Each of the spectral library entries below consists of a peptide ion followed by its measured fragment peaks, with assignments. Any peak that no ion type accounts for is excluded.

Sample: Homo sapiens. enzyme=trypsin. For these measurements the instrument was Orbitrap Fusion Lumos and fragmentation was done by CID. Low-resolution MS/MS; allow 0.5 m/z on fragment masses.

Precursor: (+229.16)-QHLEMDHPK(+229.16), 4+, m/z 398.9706
237.22[100] y2++
248.24[14] b2++
304.72[16] b3++
358.31[12] b1 or y1-H2O
363.37[4] y4++
367.01[50] y7+++
374.31[20] b7+++
376.29[31] y1
412.68[13] y8+++
428.79[13] y5++
473.34[25] y2
474.41[9] y2 M+1
492.45[25] b6++
493.32[33] y6++
495.27[31] b2
549.91[30] y7++
552.03[23] b7-H2O++
560.90[53] b7++
983.52[10] b6
Reliability: 99%